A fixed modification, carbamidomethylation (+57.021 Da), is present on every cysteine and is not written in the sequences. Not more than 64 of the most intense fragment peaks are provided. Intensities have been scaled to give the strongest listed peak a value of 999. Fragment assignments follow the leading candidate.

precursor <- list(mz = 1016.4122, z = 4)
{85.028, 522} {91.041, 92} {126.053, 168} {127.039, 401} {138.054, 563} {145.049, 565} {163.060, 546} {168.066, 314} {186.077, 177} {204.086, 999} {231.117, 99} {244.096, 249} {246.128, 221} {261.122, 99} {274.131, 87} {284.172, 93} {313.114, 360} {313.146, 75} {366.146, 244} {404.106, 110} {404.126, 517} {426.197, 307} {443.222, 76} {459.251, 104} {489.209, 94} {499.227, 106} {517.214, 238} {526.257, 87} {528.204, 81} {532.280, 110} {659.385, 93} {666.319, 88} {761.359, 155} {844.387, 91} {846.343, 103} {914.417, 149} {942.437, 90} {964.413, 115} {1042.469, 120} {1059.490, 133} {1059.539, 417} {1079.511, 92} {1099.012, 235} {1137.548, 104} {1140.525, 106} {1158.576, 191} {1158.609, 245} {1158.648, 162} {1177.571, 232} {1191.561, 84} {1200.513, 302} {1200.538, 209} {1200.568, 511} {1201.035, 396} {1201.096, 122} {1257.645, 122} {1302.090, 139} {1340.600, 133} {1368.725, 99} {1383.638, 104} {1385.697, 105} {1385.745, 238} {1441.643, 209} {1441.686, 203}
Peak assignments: y2+ +HK = 284.172 | y4+ +TF = 532.280 | y6+ +ND = 761.359 | y9+ +YNV = 1137.548 | b2+ +DQ = 244.096 | b3+ +C = 404.126 | b4+ +I = 517.214 | b7+ +VDD = 846.343 | b9-H2O+ = 1042.469 | HexNAc fragment oxonium = 138.054 | HexNAc-2H2O oxonium = 168.066 | HexNAc-H2O oxonium = 186.077 | HexNAc oxonium = 204.086 | HexHexNAc oxonium = 366.146 | Y0++ = 1099.012 | Y1++ = 1200.538 | Y2++ = 1302.090 | Y1++ isotope = 1201.035
Top hit: DQCIVDDITYNVN(+1864.63)DTFHK via the M+1 peak, probability 90%
Chemical formula: C164H257N27O89S | Matched intensity: 36% | Backbone bonds with an ion: 8 of 17 | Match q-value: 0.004 | Source protein: Fibronectin (FN1, P02751) | Taxon: Homo sapiens | Order not fixed by the main ion series: D1-Q2, V5-D7, I8-T9, Y10-V12, N13-D14, T15-F16, H17-K18

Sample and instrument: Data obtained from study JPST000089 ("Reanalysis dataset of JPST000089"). The sample originates from Homo sapiens. Sample conditions: strain: TIG-120; material: dermal fibroblast cells. The proteins had been digested by trypsin. Tandem mass spectra were obtained on TripleTOF 5600.